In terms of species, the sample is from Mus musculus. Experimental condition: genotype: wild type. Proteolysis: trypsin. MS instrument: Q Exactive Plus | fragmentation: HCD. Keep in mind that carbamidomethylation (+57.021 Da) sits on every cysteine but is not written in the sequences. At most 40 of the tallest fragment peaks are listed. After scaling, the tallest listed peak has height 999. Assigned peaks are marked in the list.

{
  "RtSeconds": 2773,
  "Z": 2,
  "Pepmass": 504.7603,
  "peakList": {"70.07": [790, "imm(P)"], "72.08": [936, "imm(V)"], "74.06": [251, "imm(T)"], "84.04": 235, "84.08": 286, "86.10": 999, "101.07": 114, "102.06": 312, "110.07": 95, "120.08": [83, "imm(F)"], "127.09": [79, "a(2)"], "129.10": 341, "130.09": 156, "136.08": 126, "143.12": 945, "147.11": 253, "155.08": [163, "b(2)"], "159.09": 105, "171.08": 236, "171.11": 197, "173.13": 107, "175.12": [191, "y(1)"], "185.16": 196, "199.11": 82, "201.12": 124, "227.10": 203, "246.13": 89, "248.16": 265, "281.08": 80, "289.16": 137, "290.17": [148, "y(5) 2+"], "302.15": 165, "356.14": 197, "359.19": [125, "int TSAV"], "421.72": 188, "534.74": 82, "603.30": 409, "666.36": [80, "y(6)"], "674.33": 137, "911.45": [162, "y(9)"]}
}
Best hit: PGSTSAVSFR (confidence 75%)
Measured neutral mass: 1007.506 Da